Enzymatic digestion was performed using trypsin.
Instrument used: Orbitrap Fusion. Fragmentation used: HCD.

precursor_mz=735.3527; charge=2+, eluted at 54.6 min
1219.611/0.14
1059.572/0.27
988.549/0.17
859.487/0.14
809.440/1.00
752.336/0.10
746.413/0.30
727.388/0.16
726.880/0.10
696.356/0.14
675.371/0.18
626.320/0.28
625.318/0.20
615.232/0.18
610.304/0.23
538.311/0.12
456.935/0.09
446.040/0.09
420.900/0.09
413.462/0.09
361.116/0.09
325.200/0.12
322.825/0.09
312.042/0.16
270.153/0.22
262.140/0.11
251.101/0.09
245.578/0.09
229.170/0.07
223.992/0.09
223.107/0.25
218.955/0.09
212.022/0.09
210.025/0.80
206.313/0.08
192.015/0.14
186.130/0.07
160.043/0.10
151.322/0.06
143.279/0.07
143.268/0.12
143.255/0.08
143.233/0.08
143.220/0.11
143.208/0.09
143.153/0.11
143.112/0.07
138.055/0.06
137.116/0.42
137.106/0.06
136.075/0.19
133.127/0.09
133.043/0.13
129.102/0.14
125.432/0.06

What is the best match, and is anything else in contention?
* SYC(+57.02)AEIAHNVSSK(+4.03) (very high)

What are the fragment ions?
immonium C(cam) at 133.043 | y1-H2O at 133.127 | immonium Y at 136.075 | a2 at 223.107 | b2 at 251.101 | y3 at 325.200 | int(C(+57.02)AE) at 361.116 | y5 at 538.311 | y11^2+ at 610.304 | y6 at 675.371 | y7 at 746.413 | y8 at 859.487 | y9 at 988.549 | y10 at 1059.572 | y11 at 1219.611

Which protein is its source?
Large ribosomal subunit protein eL32 (RPL32, P62910), residues 94 to 106.

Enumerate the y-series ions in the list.
y3, y5, y6, y7, y8, y9, y10 and y11.